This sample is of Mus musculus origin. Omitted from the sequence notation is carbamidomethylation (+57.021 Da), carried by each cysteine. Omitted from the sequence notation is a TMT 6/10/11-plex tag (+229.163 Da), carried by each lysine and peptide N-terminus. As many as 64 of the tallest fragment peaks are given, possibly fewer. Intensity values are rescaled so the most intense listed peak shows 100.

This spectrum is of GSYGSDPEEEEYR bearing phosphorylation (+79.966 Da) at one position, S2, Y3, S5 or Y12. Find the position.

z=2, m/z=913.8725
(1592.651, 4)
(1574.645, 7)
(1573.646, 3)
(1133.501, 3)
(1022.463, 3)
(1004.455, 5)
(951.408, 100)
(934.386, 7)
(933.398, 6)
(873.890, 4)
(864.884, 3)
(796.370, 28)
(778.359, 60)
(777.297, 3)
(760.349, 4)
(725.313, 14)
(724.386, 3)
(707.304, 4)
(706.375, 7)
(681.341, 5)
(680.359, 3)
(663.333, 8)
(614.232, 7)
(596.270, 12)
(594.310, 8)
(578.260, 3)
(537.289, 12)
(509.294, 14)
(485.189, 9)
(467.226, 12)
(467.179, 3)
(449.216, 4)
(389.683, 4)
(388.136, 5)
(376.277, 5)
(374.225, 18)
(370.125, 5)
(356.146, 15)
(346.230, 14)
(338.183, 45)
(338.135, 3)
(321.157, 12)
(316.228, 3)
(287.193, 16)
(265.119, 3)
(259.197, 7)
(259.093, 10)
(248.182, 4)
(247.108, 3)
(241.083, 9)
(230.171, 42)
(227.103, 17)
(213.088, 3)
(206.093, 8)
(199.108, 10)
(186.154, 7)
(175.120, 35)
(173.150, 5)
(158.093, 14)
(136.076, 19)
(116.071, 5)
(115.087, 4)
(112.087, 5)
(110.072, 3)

The modified site is S5, giving GSYGS[Phospho]DPEEEEYR. There is a fit between b3 at 537.289 and b4 at 594.310 and S5, and none between b3 at 537.289 and b4 at 594.310 and Y3. Putting the modification on S5 matches b2 at 374.225, b3 at 537.289 and b4 at 594.310; putting it on S2 does not. A modification at S5 accounts for y2 at 338.183, y5 at 725.313 and y7 at 951.408, whereas one at Y12 does not.

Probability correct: 0.99
Labelled peaks: 112.087 immonium R-NH3, 136.076 immonium Y, 158.093 y1-NH3, 175.120 y1, 199.108 internal PE-CO, 213.088 internal DP, 227.103 internal PE, 230.171 tag ion, 241.083 internal EE-H2O, 259.093 internal EE, 259.197 a1, 287.193 b1, 321.157 y2-NH3, 338.135 internal PEE-H2O, 338.183 y2, 346.230 a2, 356.146 internal PEE, 370.125 internal EEE-H2O, 374.225 b2, 388.136 internal EEE, 449.216 y3-H2O, 467.226 y3, 485.189 internal PEEE, 509.294 a3, 537.289 b3, 578.260 y4-H2O, 594.310 b4, 596.270 y4, 614.232 internal PEEEE, 663.333 b5-H3PO4, 707.304 y5-H2O, 725.313 y5, 777.297 internal PEEEEY, 778.359 b6-H3PO4, 864.884 precursor-H3PO4²⁺, 933.398 y7-H2O, 934.386 y7-NH3, 951.408 y7, 1004.455 b8-H3PO4, 1133.501 b9-H3PO4